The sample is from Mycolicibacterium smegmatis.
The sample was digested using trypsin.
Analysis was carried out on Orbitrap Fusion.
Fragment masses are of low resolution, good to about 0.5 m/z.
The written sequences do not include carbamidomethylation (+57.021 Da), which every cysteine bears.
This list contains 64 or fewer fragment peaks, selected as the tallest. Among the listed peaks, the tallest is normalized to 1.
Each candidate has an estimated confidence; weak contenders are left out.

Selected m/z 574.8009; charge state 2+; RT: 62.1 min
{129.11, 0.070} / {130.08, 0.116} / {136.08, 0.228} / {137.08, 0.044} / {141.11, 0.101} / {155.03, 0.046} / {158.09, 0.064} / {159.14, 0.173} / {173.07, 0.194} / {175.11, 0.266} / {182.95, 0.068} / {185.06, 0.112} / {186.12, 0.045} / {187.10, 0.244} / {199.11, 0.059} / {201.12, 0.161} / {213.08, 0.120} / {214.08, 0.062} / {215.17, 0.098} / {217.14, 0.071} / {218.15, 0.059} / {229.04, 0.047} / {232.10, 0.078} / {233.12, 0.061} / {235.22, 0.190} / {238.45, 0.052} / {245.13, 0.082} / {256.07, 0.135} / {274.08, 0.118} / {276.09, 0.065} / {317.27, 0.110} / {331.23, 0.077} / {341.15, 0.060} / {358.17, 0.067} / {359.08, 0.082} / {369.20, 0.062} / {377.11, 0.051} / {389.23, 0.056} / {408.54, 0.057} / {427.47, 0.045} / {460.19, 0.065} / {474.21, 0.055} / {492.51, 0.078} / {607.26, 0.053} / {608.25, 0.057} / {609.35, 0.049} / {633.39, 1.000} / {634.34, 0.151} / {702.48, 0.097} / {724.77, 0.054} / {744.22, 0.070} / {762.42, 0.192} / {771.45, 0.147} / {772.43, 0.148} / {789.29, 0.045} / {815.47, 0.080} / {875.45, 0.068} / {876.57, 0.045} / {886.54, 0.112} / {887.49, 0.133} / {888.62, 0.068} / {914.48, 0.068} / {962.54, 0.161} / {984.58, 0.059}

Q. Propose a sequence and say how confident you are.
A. GESLEPFLTR, almost certain, 99%

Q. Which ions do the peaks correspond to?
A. 175.11 is y1; 276.09 is y2; 389.23 is y3; 633.39 is y5; 317.27 is y5(2+); 762.42 is y6; 875.45 is y7; 962.54 is y8; 187.10 is b2; 274.08 is b3; 158.09 is y1-NH3; 256.07 is b3-H2O; 369.20 is b4-H2O; 159.14 is a2; 634.34 is y5 13C; 876.57 is y7 13C

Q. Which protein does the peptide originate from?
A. Alpha-1,4-glucan:maltose-1-phosphate maltosyltransferase (glgE, Q9RP48), residues 568 to 577.

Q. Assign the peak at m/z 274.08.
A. The ion observed at m/z 274.08 is b3. It represents the first 3 residues (GES), charge 1+.

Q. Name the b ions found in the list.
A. b2 and b3.